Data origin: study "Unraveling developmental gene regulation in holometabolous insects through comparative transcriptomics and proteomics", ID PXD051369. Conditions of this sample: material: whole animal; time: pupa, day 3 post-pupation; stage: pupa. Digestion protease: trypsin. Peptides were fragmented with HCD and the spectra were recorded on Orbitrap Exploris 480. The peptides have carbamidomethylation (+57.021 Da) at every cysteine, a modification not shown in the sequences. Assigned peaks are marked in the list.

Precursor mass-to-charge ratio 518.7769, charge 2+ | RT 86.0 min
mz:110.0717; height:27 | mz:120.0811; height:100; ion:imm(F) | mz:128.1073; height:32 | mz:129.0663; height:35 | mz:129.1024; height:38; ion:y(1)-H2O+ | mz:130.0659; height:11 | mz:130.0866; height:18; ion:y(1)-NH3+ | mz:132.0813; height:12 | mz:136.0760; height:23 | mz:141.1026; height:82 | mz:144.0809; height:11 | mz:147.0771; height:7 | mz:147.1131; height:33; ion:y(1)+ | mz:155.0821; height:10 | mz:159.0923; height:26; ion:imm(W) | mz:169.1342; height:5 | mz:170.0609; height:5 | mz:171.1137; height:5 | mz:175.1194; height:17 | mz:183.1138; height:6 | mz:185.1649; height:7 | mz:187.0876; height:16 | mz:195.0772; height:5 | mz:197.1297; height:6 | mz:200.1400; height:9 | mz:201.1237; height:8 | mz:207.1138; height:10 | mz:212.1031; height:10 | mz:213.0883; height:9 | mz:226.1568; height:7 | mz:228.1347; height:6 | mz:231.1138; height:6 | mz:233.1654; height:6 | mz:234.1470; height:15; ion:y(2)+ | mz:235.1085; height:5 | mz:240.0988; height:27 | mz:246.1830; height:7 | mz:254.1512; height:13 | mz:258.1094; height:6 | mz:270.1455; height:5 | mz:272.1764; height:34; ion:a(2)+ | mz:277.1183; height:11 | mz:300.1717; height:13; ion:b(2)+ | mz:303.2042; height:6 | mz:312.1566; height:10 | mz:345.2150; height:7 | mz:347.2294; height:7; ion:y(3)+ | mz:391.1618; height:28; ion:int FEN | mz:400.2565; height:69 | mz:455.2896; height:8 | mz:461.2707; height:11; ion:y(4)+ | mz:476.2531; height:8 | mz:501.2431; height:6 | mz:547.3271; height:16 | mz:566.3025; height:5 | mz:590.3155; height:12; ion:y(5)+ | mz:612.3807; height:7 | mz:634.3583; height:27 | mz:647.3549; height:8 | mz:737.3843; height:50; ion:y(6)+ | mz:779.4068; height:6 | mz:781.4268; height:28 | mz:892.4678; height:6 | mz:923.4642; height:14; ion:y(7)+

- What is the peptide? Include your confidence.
  LWFENISK 0.99

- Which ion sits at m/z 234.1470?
  m/z 234.1470 corresponds to y(2)+, i.e. the last 2 residues (SK), charge 1+.